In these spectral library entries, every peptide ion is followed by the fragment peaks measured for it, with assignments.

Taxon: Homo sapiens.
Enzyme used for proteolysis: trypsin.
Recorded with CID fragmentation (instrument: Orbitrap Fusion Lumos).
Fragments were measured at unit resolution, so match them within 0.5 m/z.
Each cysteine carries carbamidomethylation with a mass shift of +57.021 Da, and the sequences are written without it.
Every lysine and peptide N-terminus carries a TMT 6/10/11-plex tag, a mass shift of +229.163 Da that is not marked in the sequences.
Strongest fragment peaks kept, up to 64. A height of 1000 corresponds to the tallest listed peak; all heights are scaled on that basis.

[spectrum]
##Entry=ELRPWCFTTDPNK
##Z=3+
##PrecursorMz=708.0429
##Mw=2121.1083
productMz:230.2; y:21
productMz:359.3; y:15
productMz:376.3; y:44; ann:y1
productMz:433.7; y:16
productMz:490.3; y:20; ann:y2
productMz:508.2; y:20
productMz:522.5; y:11
productMz:536.5; y:17
productMz:569.4; y:12
productMz:570.4; y:13
productMz:586.5; y:42
productMz:587.4; y:463; ann:y3
productMz:588.4; y:89; ann:y3 isotope
productMz:596.0; y:18
productMz:609.7; y:13
productMz:611.3; y:16
productMz:628.4; y:14
productMz:638.0; y:12
productMz:638.8; y:10
productMz:646.4; y:11
productMz:651.7; y:16
productMz:660.5; y:37; ann:b8++
productMz:676.3; y:15
productMz:677.9; y:28
productMz:686.3; y:16
productMz:687.5; y:19
productMz:688.9; y:15
productMz:693.5; y:51
productMz:699.2; y:19
productMz:732.6; y:25
productMz:746.6; y:31
productMz:759.3; y:20
productMz:760.1; y:14
productMz:768.6; y:1000; ann:b10++
productMz:774.6; y:75
productMz:803.5; y:15
productMz:861.0; y:18
productMz:874.3; y:26
productMz:882.9; y:48; ann:y12++
productMz:892.3; y:11
productMz:894.6; y:14
productMz:904.5; y:13; ann:y6
productMz:947.3; y:18
productMz:974.6; y:26
productMz:982.6; y:52
productMz:983.4; y:61
productMz:984.5; y:90
productMz:1535.7; y:23; ann:b10
productMz:1536.8; y:16; ann:b10 isotope
Confidence: firm

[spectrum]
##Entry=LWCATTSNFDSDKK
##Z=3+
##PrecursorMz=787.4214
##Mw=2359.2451
productMz:230.1; y:60
productMz:315.3; y:55; ann:a1
productMz:343.2; y:113; ann:b1
productMz:366.6; y:31
productMz:367.3; y:481; ann:y2++
productMz:368.0; y:32
productMz:376.2; y:52; ann:y1
productMz:459.5; y:28
productMz:468.3; y:603; ann:y4++
productMz:469.0; y:50
productMz:517.1; y:25
productMz:525.9; y:46
productMz:529.4; y:81; ann:b2
productMz:576.3; y:30
productMz:577.4; y:91
productMz:579.3; y:51
productMz:599.5; y:56; ann:y6++
productMz:656.4; y:63
productMz:689.3; y:63; ann:b3
productMz:690.4; y:30; ann:b3 isotope
productMz:700.0; y:77; ann:y8++
productMz:733.5; y:114; ann:y2
productMz:735.6; y:79
productMz:750.6; y:109; ann:y9++
productMz:755.5; y:35
productMz:757.3; y:55
productMz:760.4; y:73; ann:b4
productMz:761.4; y:38; ann:b4 isotope
productMz:765.4; y:50
productMz:766.9; y:35
productMz:769.5; y:24
productMz:772.7; y:159
productMz:775.6; y:70
productMz:778.4; y:73
productMz:779.5; y:51
productMz:801.0; y:69; ann:y10++
productMz:825.4; y:37
productMz:836.6; y:126; ann:y11++
productMz:861.4; y:43; ann:b5
productMz:907.8; y:46
productMz:916.7; y:271; ann:y12++
productMz:935.8; y:112; ann:y4
productMz:962.6; y:48; ann:b6
productMz:993.3; y:69; ann:b13++
productMz:1000.8; y:70
productMz:1001.9; y:44
productMz:1002.6; y:28
productMz:1009.8; y:528; ann:y13++
productMz:1050.8; y:76; ann:y5
productMz:1057.2; y:37
productMz:1066.4; y:253
productMz:1085.2; y:35
productMz:1093.4; y:112
productMz:1094.3; y:161
productMz:1095.3; y:50
productMz:1102.6; y:1000
productMz:1103.6; y:320
productMz:1104.3; y:200
productMz:1163.7; y:29; ann:b8
productMz:1197.7; y:25; ann:y6
productMz:1425.7; y:218; ann:b10
productMz:1426.7; y:118; ann:b10 isotope
productMz:1627.7; y:164; ann:b12
productMz:1628.7; y:85; ann:b12 isotope
Confidence: firm

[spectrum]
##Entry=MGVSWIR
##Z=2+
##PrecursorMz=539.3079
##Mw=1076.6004
productMz:158.1; y:29; ann:y1-NH3
productMz:159.1; y:53; ann:Imm-W
productMz:175.1; y:306; ann:y1
productMz:229.2; y:30
productMz:230.2; y:291
productMz:271.1; y:126; ann:y2-NH3
productMz:274.1; y:39
productMz:288.2; y:40; ann:y2
productMz:333.2; y:124; ann:a1
productMz:361.2; y:194; ann:b1
productMz:376.3; y:40
productMz:381.7; y:30
productMz:386.7; y:69
productMz:395.8; y:37
productMz:418.2; y:96; ann:b2
productMz:452.4; y:39
productMz:457.2; y:73; ann:y3-NH3
productMz:458.3; y:36
productMz:474.2; y:62; ann:y3
productMz:489.4; y:115; ann:a3
productMz:503.4; y:44
productMz:505.9; y:51
productMz:507.4; y:61
productMz:508.3; y:37
productMz:509.1; y:35
productMz:516.3; y:43
productMz:517.3; y:348; ann:b3
productMz:518.3; y:139; ann:b3 isotope
productMz:521.3; y:70
productMz:524.4; y:143
productMz:527.4; y:61
productMz:528.7; y:111
productMz:530.4; y:687; ann:precursor-H2O++
productMz:533.4; y:47
productMz:560.5; y:33
productMz:561.4; y:122; ann:y4
productMz:586.3; y:113; ann:b4-H2O
productMz:604.3; y:507; ann:b4
productMz:605.4; y:33; ann:b4 isotope
productMz:610.3; y:29
productMz:620.3; y:41
productMz:660.2; y:68
productMz:661.4; y:30
productMz:673.2; y:29
productMz:717.4; y:545; ann:y6
productMz:718.3; y:61; ann:y6 isotope
productMz:744.3; y:33
productMz:762.4; y:137; ann:a5
productMz:772.4; y:232; ann:b5-H2O
productMz:774.3; y:83
productMz:790.4; y:1000; ann:b5
productMz:791.4; y:128; ann:b5 isotope
productMz:848.4; y:290
productMz:849.4; y:81
productMz:875.5; y:115; ann:a6
productMz:885.4; y:42; ann:b6-H2O
productMz:902.8; y:62
productMz:903.6; y:751; ann:b6
productMz:905.5; y:33
productMz:919.5; y:273
productMz:920.5; y:268
productMz:921.5; y:607
productMz:922.5; y:496
productMz:923.6; y:295
Confidence: firm